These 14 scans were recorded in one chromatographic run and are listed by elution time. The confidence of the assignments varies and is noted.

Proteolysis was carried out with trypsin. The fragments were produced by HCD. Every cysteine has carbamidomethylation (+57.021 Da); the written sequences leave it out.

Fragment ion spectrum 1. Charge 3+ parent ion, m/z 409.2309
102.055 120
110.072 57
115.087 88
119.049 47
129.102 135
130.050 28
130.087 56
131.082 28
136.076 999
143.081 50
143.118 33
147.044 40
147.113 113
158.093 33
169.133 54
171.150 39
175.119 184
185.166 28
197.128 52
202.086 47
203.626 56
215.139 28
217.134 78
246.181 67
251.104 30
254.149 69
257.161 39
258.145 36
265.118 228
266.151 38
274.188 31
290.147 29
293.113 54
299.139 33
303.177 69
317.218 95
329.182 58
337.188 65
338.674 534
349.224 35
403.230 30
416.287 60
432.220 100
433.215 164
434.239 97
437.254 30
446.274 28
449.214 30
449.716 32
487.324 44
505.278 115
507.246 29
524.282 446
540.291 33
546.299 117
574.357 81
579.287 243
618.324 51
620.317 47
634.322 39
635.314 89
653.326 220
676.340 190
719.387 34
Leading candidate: EKPPAESAVAVK (0.99)
Cleavages seen: 7 of 11
Neutral mass: 1224.671 Da
Order taken from the database: E1-K2, P3-E6
Peak identities:
mz,ion
102.055,a1
129.102,y1-H2O
130.087,y1-NH3
147.113,y1
246.181,y2
258.145,b2
317.218,y3
337.188,b3-H2O
403.230,precursor-H2O+++
416.287,y4
434.239,b4-H2O
487.324,y5
505.278,b5-H2O
540.291,b11++
574.357,y6
634.322,b6-H2O

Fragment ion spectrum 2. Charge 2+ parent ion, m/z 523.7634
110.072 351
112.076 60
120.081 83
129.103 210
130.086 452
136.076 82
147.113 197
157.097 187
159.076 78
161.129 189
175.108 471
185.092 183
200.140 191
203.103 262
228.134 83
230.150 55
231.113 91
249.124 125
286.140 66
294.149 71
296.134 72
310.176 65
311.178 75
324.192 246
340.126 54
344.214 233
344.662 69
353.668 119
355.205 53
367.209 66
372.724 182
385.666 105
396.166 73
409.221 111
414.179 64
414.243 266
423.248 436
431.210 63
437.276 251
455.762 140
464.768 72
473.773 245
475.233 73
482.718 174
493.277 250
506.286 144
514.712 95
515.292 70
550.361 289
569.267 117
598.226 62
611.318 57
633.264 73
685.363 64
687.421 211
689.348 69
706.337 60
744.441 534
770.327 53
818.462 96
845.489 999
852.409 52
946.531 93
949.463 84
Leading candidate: PPYSADAPTK (0.75)
Neutral mass: 1045.512 Da
Peak identities:
mz,ion
129.103,y1-H2O
130.086,y1-NH3
136.076,imm. Y
147.113,y1
230.150,y2-H2O
475.233,y9++
689.348,y7
852.409,y8
949.463,y9

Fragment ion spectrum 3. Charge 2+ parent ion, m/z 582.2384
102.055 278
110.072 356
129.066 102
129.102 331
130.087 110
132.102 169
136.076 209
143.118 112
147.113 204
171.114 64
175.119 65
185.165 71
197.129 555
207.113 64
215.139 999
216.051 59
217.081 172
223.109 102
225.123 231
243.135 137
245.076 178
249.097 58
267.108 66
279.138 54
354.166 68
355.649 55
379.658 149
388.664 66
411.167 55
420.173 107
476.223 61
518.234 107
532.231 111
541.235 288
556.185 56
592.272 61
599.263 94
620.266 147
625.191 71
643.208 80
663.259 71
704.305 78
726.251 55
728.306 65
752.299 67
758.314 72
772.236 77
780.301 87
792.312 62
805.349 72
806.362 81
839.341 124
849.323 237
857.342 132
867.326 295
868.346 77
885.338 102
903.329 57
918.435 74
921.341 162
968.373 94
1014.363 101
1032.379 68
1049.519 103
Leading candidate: EIEEHCSM[+15.9949]L (0.99)
Cleavages seen: 5 of 8
Neutral mass: 1162.462 Da
Order taken from the database: E1-I2, H5-S7
Peak identities:
mz,ion
102.055,a1
110.072,imm. H
132.102,y1
215.139,a2
225.123,b2-H2O
243.135,b2
279.138,y2
354.166,b3-H2O
556.185,int(EEHC)
599.263,y5-CH4SO
620.266,b5-H2O
663.259,y5
728.306,y6-CH4SO
780.301,b6-H2O
792.312,y6
857.342,a7
867.326,b7-H2O
885.338,b7
903.329,y7-H2O
921.341,y7
968.373,b8-CH4SO
1014.363,b8-H2O
1032.379,b8

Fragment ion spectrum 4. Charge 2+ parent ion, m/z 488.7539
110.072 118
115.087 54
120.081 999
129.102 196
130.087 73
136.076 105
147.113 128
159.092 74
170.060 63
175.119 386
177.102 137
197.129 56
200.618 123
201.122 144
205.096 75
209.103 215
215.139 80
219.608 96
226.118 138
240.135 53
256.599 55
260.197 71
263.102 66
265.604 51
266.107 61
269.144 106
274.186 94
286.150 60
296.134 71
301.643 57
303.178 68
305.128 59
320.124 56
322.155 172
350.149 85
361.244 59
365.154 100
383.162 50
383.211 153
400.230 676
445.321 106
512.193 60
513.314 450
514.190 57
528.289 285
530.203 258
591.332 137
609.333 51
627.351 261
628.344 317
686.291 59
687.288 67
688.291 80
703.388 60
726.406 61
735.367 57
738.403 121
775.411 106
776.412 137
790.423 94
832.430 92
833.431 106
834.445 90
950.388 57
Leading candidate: WYVPQGAR (0.60)
Neutral mass: 975.493 Da
Peak identities:
mz,ion
136.076,imm. Y
159.092,imm. W
175.119,y1
286.150,y3-NH3
303.178,y3
322.155,a2
350.149,b2
528.289,y5
790.423,y7

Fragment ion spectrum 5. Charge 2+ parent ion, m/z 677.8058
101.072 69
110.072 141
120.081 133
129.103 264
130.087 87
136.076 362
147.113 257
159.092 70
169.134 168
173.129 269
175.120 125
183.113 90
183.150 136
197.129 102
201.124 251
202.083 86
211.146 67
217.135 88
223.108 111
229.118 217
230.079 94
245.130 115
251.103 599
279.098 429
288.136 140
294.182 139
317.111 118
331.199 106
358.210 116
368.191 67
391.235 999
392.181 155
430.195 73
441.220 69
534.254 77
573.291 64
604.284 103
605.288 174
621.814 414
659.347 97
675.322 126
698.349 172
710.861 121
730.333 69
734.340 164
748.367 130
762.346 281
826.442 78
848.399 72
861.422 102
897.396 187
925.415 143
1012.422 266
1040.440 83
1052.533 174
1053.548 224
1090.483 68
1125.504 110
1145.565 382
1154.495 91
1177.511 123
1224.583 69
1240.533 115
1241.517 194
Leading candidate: ISNDYSAYM[+15.9949]FK (0.99)
Cleavages seen: 10 of 10
Neutral mass: 1353.597 Da
Order taken from the database: none
Peak identities:
mz,ion
120.081,imm. F
129.103,y1-H2O
130.087,y1-NH3
136.076,imm. Y
147.113,y1
173.129,a2
183.113,b2-H2O
201.124,b2
294.182,y2
317.111,int(SND)
430.195,b4
441.220,y3
604.284,y4
675.322,y5
698.349,y6-CH4SO
762.346,y6
861.422,y7-CH4SO
925.415,y7
1040.440,y8
1090.483,y9-CH4SO
1154.495,y9
1241.517,y10

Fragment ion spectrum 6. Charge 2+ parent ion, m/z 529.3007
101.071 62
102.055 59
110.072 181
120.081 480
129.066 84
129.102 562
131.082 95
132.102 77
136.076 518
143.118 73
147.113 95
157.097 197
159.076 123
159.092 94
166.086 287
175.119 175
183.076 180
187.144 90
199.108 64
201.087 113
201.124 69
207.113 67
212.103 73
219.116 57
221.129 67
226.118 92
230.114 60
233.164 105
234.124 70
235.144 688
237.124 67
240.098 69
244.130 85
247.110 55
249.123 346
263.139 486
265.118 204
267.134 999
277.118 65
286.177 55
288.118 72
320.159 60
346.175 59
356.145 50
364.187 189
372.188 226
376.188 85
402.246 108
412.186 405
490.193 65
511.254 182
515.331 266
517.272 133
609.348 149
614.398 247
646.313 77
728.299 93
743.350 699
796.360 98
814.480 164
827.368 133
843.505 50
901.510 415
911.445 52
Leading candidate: GVSAEVINLR (0.99)
Cleavages seen: 6 of 9
Neutral mass: 1056.587 Da
Order taken from the database: G1-V2, A4-E5, N8-L9
Peak identities:
mz,ion
102.055,imm. E
129.102,a2
157.097,b2
175.119,y1
226.118,b3-H2O
244.130,b3
288.118,int(SAE)
402.246,y3
515.331,y4
614.398,y5
814.480,y7
901.510,y8

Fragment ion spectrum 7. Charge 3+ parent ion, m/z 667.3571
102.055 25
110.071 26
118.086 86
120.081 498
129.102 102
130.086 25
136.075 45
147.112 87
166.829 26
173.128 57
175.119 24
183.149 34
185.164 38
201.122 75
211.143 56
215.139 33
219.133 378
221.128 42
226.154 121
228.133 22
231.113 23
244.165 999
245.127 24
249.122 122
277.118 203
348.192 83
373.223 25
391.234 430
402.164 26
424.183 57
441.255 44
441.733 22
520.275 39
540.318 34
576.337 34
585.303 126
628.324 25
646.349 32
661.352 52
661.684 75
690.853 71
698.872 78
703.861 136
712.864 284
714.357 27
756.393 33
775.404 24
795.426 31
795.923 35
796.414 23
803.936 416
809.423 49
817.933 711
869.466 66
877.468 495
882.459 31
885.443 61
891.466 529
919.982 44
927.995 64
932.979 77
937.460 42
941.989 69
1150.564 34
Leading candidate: RGQVVSEEQRPGTPLFTV (0.99)
Cleavages seen: 9 of 17
Neutral mass: 1999.049 Da
Order taken from the database: R1-V4, S6-E7, Q9-R10, P11-T13, P14-L15
Peak identities:
mz,ion
102.055,imm. E
118.086,y1
120.081,imm. F
183.149,int(PL-CO)
201.122,y2-H2O
211.143,int(PL)
219.133,y2
221.128,int(FT-CO)
228.133,int(QV)
231.113,int(FT-H2O)
249.122,int(FT)
348.192,y3-H2O
441.255,b4
540.318,b5
576.337,y5
585.303,b10++
661.352,precursor-H2O+++
661.684,precursor-NH3+++
703.861,b13-H2O++
712.864,b13++
756.393,b7
809.423,b15-NH3++
817.933,b15++
882.459,b16-H2O++
885.443,b8
891.466,b16++
932.979,b17-H2O++
941.989,b17++

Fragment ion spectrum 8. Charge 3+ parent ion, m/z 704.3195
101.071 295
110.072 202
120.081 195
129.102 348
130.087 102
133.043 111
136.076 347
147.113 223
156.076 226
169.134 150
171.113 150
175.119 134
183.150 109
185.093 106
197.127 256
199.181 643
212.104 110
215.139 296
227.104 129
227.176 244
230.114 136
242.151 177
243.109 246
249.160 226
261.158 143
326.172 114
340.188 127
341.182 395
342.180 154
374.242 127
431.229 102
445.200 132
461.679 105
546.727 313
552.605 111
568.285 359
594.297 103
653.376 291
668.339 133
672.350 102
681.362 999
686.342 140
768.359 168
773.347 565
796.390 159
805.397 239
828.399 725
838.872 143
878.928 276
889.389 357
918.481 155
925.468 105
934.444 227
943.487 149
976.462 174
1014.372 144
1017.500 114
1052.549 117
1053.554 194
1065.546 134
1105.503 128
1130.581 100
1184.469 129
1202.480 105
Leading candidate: EIEEHCSM[+15.9949]LGLDPEIVSH (0.90)
Cleavages seen: 6 of 17
Neutral mass: 2109.937 Da
Order taken from the database: E1-G10, P13-I15
Peak identities:
mz,ion
110.072,imm. H
133.043,imm. C(cam)
156.076,y1
215.139,a2
243.109,y2
326.172,int(LDP)
340.188,int(PEI)
341.182,y6++
342.180,y3
431.229,int(M[+15.9949]LGL)
681.362,y6
796.390,y7
1014.372,b8-H2O
1184.469,b10-H2O
1202.480,b10

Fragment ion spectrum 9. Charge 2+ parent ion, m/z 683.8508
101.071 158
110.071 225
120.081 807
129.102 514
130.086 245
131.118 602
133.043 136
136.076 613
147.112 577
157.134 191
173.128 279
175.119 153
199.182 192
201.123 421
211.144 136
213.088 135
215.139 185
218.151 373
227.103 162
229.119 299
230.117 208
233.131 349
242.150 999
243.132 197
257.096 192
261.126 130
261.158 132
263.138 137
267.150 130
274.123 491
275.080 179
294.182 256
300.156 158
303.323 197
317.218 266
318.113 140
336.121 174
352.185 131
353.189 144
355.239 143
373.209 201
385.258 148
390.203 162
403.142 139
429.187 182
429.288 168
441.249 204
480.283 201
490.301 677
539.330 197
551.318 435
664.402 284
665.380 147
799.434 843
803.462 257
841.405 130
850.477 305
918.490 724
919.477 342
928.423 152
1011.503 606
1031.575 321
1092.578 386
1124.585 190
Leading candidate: ICNQWLAYVAK at M+1 (0.90)
Cleavages seen: 8 of 10
Neutral mass: 1365.687 Da (M+1 peak)
Order taken from the database: I1-C2, N3-Q4
Peak identities:
mz,ion
101.071,imm. Q
129.102,y1-H2O
130.086,y1-NH3
133.043,imm. C(cam)
136.076,imm. Y
147.112,y1
201.123,y2-NH3
218.151,y2
274.123,b2
317.218,y3
403.142,int(CNQ)
429.187,int(NQW)
480.283,y4
551.318,y5
664.402,y6
850.477,y7
1092.578,y9

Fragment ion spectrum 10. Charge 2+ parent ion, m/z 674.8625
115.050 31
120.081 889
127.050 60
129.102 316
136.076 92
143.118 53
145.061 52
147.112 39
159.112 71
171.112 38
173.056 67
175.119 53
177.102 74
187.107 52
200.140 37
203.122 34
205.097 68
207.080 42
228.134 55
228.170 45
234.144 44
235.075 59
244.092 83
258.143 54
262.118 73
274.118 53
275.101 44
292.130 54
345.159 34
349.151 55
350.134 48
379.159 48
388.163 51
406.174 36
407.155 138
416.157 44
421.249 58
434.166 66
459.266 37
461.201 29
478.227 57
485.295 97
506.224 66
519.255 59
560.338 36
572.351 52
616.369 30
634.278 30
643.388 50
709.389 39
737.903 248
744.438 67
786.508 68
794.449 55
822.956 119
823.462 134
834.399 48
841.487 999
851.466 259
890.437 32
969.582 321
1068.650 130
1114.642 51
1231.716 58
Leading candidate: M[+15.9949]SGGDVLLNVLSK (0.65)
Neutral mass: 1347.710 Da
Peak identities:
mz,ion
129.102,y1-H2O
147.112,y1
207.080,a2
234.144,y2
235.075,b2
560.338,y5
786.508,y7
1114.642,y11

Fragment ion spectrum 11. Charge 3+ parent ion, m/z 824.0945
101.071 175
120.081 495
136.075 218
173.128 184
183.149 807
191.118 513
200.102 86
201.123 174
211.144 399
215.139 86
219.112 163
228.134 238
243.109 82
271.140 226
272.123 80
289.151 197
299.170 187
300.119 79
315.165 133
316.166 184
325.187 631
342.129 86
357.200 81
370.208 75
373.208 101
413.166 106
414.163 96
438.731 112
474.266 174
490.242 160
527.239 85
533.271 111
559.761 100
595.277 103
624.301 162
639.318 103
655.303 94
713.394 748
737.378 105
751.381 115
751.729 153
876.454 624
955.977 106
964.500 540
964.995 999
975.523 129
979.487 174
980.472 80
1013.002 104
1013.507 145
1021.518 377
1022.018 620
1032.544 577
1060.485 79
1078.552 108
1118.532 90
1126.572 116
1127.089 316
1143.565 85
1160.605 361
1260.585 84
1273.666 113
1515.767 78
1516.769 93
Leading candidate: AFPINPSDINQLQGVYPSRPEK (0.99)
Cleavages seen: 11 of 21
Neutral mass: 2469.262 Da
Order taken from the database: A1-F2, P6-I9, N10-L12, P17-R19, P20-K22
Peak identities:
mz,ion
101.071,imm. Q
120.081,imm. F
136.075,imm. Y
183.149,int(PI-CO)
191.118,a2
211.144,int(PI)
219.112,b2
228.134,int(IN)
243.109,int(NQ)
299.170,int(LQG)
300.119,int(PSD)
316.166,b3
325.187,int(PIN)
357.200,y6++
370.208,int(QLQ)
373.208,y3
414.163,int(NPSD)
438.731,y7++
624.301,int(PINPSD)
655.303,int(PSDINQ)
713.394,y6
876.454,y7
955.977,y17-NH3++
964.500,y17++
964.995,y17++ isotope
975.523,y8
1013.002,y18-NH3++
1013.507,y18-NH3++ isotope
1021.518,y18++
1022.018,y18++ isotope
1032.544,y9
1126.572,y20++
1143.565,y10-NH3
1160.605,y10
1515.767,y13
1516.769,y13 isotope

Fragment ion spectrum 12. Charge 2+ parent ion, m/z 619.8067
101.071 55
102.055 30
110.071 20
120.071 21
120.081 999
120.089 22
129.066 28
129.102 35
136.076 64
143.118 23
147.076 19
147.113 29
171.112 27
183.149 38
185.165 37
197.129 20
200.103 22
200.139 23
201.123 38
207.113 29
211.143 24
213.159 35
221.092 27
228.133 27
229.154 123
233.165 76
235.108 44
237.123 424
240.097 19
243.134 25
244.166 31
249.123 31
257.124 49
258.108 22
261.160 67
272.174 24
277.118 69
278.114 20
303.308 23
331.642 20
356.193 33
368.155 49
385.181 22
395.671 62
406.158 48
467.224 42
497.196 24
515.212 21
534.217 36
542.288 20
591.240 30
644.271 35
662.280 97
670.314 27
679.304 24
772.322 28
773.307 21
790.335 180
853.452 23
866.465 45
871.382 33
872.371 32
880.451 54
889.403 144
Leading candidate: FEEQGAQVLFA (0.99)
Cleavages seen: 8 of 10
Neutral mass: 1237.599 Da
Order taken from the database: F1-E2, F10-A11
Peak identities:
mz,ion
101.071,imm. Q
102.055,imm. E
120.081,imm. F
129.066,int(GA)
185.165,int(VL-CO)
200.103,int(AQ)
200.139,int(QV-CO)
213.159,int(VL)
228.133,int(QV)
233.165,int(LF-CO)
237.123,y2
240.097,int(EQ-H2O)
249.123,a2
257.124,int(QGA)
258.108,int(EQ)
261.160,int(LF)
277.118,b2
356.193,int(GAQV)
385.181,int(QGAQ)
406.158,b3
534.217,b4
591.240,b5
644.271,b6-H2O
662.280,b6
772.322,b7-H2O
773.307,b7-NH3
790.335,b7
872.371,b8-NH3
889.403,b8

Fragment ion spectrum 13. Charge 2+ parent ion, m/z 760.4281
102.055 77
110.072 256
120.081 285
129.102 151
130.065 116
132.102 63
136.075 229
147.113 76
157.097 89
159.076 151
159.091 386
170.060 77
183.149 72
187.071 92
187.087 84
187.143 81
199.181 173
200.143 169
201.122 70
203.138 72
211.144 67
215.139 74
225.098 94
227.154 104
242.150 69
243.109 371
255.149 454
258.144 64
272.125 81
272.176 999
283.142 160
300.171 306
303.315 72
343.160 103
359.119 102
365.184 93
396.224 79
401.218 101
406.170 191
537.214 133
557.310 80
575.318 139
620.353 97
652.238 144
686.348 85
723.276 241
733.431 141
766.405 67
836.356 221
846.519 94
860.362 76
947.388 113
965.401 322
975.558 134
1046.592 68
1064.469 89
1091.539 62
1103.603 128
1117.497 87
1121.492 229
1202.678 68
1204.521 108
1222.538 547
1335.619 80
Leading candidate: LLGAQHLIEAGVDAL (0.90)
Cleavages seen: 9 of 14
Neutral mass: 1518.842 Da
Order taken from the database: L1-H6
Peak identities:
mz,ion
102.055,imm. E
110.072,imm. H
132.102,y1
199.181,a2
203.138,y2
620.353,b6
733.431,b7
846.519,b8
975.558,b9
1046.592,b10
1103.603,b11
1202.678,b12

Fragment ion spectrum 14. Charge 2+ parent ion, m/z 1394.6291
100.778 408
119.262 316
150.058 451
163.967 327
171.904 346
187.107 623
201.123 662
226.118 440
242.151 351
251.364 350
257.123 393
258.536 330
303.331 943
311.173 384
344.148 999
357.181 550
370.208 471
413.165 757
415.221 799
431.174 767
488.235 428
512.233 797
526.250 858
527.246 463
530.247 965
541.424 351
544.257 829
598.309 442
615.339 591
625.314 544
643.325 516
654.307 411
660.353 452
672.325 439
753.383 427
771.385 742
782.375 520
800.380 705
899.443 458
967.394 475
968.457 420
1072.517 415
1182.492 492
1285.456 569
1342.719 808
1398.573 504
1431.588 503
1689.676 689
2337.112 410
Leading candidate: VSLDDLQQSIEEDEDHVQSTDIAAM (0.90)
Cleavages seen: 10 of 24
Neutral mass: 2787.244 Da
Order taken from the database: V1-S2, L3-D4, S9-I10, D13-D15, H16-A24
Peak identities:
mz,ion
150.058,y1
187.107,b2
370.208,int(LQQ)
415.221,b4
431.174,int(SLDD)
512.233,b5-H2O
530.247,b5
625.314,b6-H2O
643.325,b6
753.383,b7-H2O
771.385,b7
899.443,b8
968.457,b9-H2O
1072.517,y10
1431.588,y13
1689.676,y15